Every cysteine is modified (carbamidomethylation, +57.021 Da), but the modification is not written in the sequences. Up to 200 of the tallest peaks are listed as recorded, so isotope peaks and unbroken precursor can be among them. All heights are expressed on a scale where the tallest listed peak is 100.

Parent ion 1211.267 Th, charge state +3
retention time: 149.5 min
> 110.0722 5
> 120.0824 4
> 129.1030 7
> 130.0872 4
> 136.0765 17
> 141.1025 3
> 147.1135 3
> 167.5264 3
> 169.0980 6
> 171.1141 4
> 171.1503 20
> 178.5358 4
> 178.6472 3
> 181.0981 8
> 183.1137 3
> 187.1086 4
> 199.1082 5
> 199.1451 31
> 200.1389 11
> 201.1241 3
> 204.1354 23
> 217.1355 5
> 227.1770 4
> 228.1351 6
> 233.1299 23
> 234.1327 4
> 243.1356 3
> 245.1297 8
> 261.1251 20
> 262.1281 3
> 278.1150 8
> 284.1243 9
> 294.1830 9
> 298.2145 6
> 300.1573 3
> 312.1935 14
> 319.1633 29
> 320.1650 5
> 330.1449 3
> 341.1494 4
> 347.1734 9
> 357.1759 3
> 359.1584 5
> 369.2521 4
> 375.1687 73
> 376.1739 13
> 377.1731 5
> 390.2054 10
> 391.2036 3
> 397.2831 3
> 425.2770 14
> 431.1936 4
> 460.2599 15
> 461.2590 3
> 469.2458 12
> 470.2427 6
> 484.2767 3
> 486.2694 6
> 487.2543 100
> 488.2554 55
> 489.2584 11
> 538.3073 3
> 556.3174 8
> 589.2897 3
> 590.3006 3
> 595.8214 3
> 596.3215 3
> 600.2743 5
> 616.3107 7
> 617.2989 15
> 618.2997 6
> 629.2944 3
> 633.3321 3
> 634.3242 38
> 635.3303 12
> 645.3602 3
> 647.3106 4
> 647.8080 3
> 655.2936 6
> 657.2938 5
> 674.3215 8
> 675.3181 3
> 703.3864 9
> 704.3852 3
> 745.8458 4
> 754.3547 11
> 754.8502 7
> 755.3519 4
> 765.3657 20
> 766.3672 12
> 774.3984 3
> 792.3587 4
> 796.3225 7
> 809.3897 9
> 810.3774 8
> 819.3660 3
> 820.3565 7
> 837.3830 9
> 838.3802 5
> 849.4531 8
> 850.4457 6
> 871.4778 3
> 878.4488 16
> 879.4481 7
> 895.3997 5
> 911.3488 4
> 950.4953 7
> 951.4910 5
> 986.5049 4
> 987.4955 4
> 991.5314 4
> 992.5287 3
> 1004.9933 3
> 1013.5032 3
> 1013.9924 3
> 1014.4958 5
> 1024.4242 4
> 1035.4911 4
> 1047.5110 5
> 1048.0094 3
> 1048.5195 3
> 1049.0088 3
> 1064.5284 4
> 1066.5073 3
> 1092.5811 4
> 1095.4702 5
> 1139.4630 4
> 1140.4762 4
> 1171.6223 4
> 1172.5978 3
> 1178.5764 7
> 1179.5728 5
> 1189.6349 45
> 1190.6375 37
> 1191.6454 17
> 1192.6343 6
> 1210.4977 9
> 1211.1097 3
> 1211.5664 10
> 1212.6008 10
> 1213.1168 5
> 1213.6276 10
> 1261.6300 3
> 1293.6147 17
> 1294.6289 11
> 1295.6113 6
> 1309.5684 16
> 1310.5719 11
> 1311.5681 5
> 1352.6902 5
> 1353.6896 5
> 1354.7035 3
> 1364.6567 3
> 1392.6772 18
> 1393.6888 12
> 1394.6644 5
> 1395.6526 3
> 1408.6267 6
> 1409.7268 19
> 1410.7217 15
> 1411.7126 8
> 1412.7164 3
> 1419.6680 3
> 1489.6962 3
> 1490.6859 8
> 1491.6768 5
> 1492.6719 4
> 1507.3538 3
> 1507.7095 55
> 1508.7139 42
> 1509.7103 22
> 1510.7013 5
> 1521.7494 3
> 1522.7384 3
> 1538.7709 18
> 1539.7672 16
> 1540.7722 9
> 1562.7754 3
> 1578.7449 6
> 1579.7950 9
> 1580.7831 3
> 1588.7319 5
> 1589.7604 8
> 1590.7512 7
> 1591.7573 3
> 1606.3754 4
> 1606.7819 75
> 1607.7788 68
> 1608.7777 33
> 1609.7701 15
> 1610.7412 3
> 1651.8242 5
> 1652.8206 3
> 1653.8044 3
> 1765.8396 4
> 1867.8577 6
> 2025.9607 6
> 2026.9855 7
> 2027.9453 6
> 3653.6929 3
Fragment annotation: y1 +K 147.11, y2 +G 204.14, y3 +N(+0.98) 319.16, y4 +A 390.21, y5 +P 487.25, y6 +F 634.32, y7 +M 765.37, y8 +L 878.45, y9 +L 991.53, y10 +T 1092.58, y11 +P 1189.63, y12 +Y 1352.69, y13 +G 1409.73, y14 +E 1538.77, y18++ 1013.50, b2 +VV 199.15, b3 +V 298.21, b4 +A 369.25, b5 +D 484.28, b8 +IDH 849.45, b9 +T 950.50, b10 +N 1064.53, b11 +N 1178.58, b12 +D 1293.61, b12++ 647.31, b13 +V 1392.68, b14 +D 1507.71, b14++ 754.35, b15 +V 1606.78, b19++ 1047.51, y1-H2O 129.10, y1-NH3 130.09, y2-NH3 187.11, y6-NH3 617.30, y11-H2O 1171.62, y11-NH3 1172.60, y14-NH3 1521.75, y18-NH3++ 1004.99, b14-H2O 1489.70, b14-NH3 1490.69, b14-NH3++ 745.85, b15-NH3 1589.76, a2 171.15, internal PA-CO 141.10, internal PA 169.10, internal VA 171.11, internal PT-H2O 181.10, internal PT 199.11, internal NI-CO 200.14, internal FP-CO 217.14, internal LL 227.18, internal NI 228.14, internal PY-CO 233.13, internal IE 243.14, internal FP 245.13, internal PY 261.13, internal YN 278.12, internal PAN(+0.98) 284.12, internal PTL-H2O 294.18, internal ADI 300.16, internal PTL 312.19, internal TNN 330.14, internal PAN(+0.98)G 341.15, internal NIE 357.18, internal PYN 375.17, internal MFP 376.17, internal PTLL 425.28, internal FPAN(+0.98) 431.19, internal PYNI 488.26, internal LMFP 489.26, internal PTLLM 556.32, internal PYNIEG 674.32, internal PTLLMF 703.39, imm(H) 110.07, imm(F) 120.08, imm(Y) 136.08, internal PY-CO isotope 234.13, internal PY isotope 262.13, y3 isotope 320.17, y6-NH3 isotope 618.30, y6 isotope 635.33, b12++ isotope 647.81, internal PTLLMF isotope 704.39, b14++ isotope 754.85, b14++ 2nd isotope 755.35, y7 isotope 766.37, y8 isotope 879.45, b9 isotope 951.49, y9 isotope 992.53, b19++ isotope 1048.01, b19++ 2nd isotope 1048.52, b11 isotope 1179.57, y11 isotope 1190.64, y11 2nd isotope 1191.65, b12 isotope 1294.63, y12 isotope 1353.69, y12 2nd isotope 1354.70, b13 isotope 1393.69, y13 isotope 1410.72, b14-NH3 isotope 1491.68, b14-NH3 2nd isotope 1492.67, b14 isotope 1508.71, b14 2nd isotope 1509.71, b14 3rd isotope 1510.70, y14 isotope 1539.77, y14 2nd isotope 1540.77, b15-NH3 isotope 1590.75, b15-NH3 2nd isotope 1591.76, b15 isotope 1607.78, b15 2nd isotope 1608.78, b15 3rd isotope 1609.77
Candidate: VVVADIDHTNNDVDVPYNIEGYPTLLMFPAN(+0.98)GK - near certain
Modified residues: deamidation on N31; Molecular formula: C163H247N39O53S; Monoisotopic mass: 3630.7552 Da; Matched intensity: 76%; Bonds covered: 26 of 32; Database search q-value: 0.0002; Protein match: protein disulfide-isomerase (PDI1, A0A1D8PR99); Organism: Candida albicans; Measured neutral mass: 3630.779 Da

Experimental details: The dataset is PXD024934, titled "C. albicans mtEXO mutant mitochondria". Species of origin: Candida albicans. Experimental condition: material: isolated mitochondria; extract: FASP trypsin digest. The proteins underwent trypsin digestion. Acquired on LTQ Orbitrap Elite with HCD.